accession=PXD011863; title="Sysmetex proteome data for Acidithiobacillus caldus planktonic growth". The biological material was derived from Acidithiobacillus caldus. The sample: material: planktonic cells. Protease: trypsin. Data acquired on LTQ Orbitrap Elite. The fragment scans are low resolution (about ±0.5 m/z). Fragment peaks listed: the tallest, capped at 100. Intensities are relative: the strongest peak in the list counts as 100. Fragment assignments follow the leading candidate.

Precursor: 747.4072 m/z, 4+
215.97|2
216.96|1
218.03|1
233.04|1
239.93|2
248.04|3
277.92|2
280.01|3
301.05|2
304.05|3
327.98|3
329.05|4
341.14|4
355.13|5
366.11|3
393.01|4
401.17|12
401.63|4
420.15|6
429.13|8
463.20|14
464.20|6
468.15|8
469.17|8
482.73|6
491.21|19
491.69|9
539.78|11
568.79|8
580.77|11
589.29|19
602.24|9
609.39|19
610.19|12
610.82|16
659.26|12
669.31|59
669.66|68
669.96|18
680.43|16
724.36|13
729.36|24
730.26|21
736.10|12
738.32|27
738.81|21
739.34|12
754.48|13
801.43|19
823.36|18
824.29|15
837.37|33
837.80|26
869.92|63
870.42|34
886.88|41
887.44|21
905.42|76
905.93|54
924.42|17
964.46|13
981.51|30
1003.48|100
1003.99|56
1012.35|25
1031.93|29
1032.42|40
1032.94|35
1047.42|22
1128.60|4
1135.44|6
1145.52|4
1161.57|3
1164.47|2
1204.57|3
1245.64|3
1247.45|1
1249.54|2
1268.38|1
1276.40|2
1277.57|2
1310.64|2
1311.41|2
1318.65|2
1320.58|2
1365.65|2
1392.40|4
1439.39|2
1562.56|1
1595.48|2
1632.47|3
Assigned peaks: 304.05 is y2, 801.43 is y7, 401.17 is y7^2, 869.92 is y16^2, 905.42 is y17^2, 1003.48 is y19^2, 669.66 is y19^3, 1145.52 is y22^2, 341.14 is b3, 981.51 is b10, 491.21 is b10^2, 539.78 is b11^2, 589.29 is b12^2, 823.36 is b25^3, 680.43 is b7-NH3, 964.46 is b10-NH3, 754.48 is b8 or b16^2
First choice: AIRDAGLGLNPVAGSDNVRVPLPALSEER [high]
Monoisotopic mass: 2985.5996 Da
Mass error: +0.0 ppm
Bond coverage: 9 of 28
Protein match: Ribosome-recycling factor (frr, A0A1E7YJT3)
Stretches of unproven order: A1-R3, D4-L7, G8-N10, G14-L22, P23-L25, S26-E27, E28-R29